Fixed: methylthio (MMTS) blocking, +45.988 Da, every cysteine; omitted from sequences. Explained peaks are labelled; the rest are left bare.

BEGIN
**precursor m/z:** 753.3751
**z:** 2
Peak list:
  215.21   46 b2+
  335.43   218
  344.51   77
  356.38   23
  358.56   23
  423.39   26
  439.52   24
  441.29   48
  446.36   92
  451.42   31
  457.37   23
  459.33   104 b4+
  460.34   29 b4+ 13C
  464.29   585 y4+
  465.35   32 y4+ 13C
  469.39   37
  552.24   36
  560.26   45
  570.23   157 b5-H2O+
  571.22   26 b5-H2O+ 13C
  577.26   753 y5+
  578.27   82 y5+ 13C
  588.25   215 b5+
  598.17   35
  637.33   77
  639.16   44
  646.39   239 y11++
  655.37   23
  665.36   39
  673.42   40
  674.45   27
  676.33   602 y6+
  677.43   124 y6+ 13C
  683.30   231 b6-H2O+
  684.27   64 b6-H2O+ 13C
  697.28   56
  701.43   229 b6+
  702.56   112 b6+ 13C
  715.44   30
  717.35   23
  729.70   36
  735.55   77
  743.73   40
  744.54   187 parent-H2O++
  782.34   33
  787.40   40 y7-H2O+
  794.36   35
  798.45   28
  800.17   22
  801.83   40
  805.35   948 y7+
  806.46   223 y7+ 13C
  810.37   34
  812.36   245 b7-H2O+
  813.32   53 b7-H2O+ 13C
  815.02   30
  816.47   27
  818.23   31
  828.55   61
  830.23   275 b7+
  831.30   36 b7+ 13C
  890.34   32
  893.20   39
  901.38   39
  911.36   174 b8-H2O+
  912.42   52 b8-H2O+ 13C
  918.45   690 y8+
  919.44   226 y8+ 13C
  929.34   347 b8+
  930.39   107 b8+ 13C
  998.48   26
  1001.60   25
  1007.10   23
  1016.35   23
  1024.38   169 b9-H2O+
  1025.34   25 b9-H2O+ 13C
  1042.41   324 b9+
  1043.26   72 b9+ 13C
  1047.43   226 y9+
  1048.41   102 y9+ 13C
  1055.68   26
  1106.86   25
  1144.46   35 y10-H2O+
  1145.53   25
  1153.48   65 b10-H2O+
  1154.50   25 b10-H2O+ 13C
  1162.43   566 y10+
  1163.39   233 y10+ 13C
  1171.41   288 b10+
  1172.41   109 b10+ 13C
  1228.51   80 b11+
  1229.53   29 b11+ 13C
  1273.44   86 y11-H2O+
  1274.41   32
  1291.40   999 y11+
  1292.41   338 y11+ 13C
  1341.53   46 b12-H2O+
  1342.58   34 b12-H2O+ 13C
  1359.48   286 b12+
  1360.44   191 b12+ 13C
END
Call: TLEDELEVIEGMK
Certainty: 0.99
Elemental formula: C64H108N14O25S; Calculated monoisotopic mass: 1504.7331 Da; Bond coverage: 11 of 12; Protein: Heat shock protein 60 (BEMITA_LOCUS8461, A0A7S5HG04); Protein positions: 204-216; Observed mass: 1504.736 Da

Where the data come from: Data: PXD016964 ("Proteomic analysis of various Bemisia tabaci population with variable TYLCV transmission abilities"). Sample: Bemisia tabaci. Sample details: material: whole adult insects; medium: cotton seedlings. Digestion enzyme: trypsin. Acquisition was done on LTQ Orbitrap Velos. The fragment scans are low resolution (about ±0.5 m/z).